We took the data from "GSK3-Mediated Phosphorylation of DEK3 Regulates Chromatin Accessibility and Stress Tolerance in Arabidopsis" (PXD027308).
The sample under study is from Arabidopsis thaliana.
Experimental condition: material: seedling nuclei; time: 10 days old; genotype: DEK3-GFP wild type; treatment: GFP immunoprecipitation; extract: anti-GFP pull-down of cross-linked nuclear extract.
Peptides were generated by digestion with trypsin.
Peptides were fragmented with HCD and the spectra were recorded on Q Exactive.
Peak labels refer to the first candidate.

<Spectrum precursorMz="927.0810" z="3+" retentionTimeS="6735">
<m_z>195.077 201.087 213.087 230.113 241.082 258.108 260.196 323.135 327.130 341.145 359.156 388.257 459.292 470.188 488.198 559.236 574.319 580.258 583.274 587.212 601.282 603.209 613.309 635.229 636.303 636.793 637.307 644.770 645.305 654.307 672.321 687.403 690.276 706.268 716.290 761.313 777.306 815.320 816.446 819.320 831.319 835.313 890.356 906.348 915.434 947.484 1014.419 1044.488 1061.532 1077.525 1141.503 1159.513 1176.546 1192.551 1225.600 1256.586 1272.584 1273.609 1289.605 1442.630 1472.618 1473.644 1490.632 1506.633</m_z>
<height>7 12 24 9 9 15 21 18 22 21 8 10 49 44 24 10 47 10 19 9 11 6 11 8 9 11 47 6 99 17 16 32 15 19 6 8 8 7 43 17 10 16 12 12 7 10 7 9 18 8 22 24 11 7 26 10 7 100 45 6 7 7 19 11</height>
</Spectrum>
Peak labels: 260.20: y2; 388.26: y3; 459.29: y4; 574.32: y5; 687.40: y6; 816.45: y7; 1077.53: y9; 1192.55: y10; 1289.61: y11; 645.31: y11^2+; 359.16: b3; 488.20: b4; 601.28: b5; 672.32: b6; 915.43: b8; 1044.49: b9; 1159.51: b10; 580.26: b10^2+; 1490.63: b13; 1225.60: y11-CH4SO; 1272.58: y11-NH3; 613.31: y11-CH4SO^2+; 636.30: y11-H2O^2+; 636.79: y11-NH3^2+; 213.09: b2-H2O; 341.15: b3-H2O; 470.19: b4-H2O; 583.27: b5-H2O; 654.31: b6-H2O; 1141.50: b10-H2O; 1472.62: b13-H2O; 201.09: AE internal; 230.11: TQ internal; 258.11: QE internal; 327.13: PDN internal; 603.21: PDNM(+15.99)E internal; 716.29: PDNM(+15.99)EI internal
Match: ETQELAKDEDMAEPDNM(+15.99)EIDAQIK, 65% or ETQELAKDEDM(+15.99)AEPDNMEIDAQIK, 35%
Neutral mass: 2778.221 Da